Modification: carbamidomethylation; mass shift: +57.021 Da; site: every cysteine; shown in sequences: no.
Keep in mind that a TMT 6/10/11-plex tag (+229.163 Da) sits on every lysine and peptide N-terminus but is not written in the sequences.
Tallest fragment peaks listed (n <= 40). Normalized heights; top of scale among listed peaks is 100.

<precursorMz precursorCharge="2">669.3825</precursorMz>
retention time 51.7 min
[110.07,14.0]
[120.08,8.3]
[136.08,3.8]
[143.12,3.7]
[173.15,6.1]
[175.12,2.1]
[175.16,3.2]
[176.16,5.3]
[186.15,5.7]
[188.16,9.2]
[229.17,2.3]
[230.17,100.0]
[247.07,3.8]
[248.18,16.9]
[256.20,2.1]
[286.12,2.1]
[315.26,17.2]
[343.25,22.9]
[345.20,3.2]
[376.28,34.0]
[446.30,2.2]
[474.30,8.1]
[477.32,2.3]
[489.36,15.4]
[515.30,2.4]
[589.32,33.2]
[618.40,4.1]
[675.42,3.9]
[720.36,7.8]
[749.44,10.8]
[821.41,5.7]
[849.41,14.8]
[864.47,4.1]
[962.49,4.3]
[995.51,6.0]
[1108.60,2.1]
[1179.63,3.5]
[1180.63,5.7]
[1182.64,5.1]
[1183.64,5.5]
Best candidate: LMDMELK (99%)
Molecular formula: C53[13C]8H106N10[15N]2O16S2
Precursor error: +0.3 ppm
Intensity explained: 71%
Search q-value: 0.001
Source protein: High molecular weight rhoptry protein 2 (RhopH2, Q8I060)
Species: Plasmodium falciparum
Peak annotations:
| m/z | ion |
|---|---|
| 230.17 | cleaved tag |
| 247.07 | int. MD |
| 315.26 | a1+ |
| 343.25 | b1+ |
| 376.28 | y1+ |
| 446.30 | a2+ |
| 474.30 | b2+ |
| 489.36 | y2+ |
| 589.32 | b3+ |
| 618.40 | y3+ |
| 720.36 | b4+ |
| 749.44 | y4+ |
| 821.41 | a5+ |
| 849.41 | b5+ |
| 864.47 | y5+ |
| 962.49 | b6+ |
| 995.51 | y6+ |

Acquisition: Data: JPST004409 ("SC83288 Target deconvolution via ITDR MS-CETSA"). The sample comes from Plasmodium falciparum. Sample details: run type: fraction series; material: live cells; treatment: SC83288 dose series and vehicle (DMSO); thermal challenge temperature: 37 °C; TMT channels: 10-point SC83288 concentration range and DMSO; fraction: 8. Digested with trypsin. MS2 spectra: HCD, acquired on Q Exactive.